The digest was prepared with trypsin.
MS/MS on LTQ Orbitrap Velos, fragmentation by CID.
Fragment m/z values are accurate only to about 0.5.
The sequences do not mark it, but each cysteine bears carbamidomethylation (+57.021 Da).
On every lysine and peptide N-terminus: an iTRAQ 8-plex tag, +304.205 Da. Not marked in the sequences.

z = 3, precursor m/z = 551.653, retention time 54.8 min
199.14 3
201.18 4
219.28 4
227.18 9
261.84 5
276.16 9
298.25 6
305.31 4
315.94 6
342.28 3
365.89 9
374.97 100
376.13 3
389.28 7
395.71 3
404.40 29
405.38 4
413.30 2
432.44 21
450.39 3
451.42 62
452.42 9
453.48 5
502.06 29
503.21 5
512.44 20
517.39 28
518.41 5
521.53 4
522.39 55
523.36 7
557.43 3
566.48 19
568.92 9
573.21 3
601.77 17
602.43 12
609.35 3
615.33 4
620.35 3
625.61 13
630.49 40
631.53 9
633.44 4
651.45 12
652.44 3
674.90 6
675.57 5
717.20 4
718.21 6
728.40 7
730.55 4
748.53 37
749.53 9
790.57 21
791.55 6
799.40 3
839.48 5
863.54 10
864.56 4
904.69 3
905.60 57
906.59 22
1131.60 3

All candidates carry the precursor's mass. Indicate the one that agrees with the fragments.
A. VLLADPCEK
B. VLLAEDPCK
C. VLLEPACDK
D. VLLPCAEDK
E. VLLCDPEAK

E, that is, VLLCDPEAK. Match counts for b and y ions: 7 for A, 7 for B, 8 for C, 8 for D and 17 for E.

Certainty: 99%
Marked peaks: 374.97: y4++; 451.42: y1; 905.60: b5; 522.39: y2; 630.49: b3; 748.53: y4; 404.40: b1; 502.06: b6++; 517.39: b2; 906.59: b5 isotope; 432.44: y5++; 790.57: b4; 512.44: y6++; 566.48: b7++; 601.77: b8++; 625.61: y8++; 651.45: y3; 863.54: y5; 568.92: y7++; 365.89: y4-H2O++; 749.53: y4 isotope; 631.53: b3 isotope; 452.42: y1 isotope; 523.36: y2 isotope; 791.55: b4 isotope; 261.84: y2++; 518.41: b2 isotope; 633.44: y3-H2O; 864.56: y5 isotope; 405.38: b1 isotope; 1131.60: b7; 652.44: y3 isotope; 557.43: b7-H2O++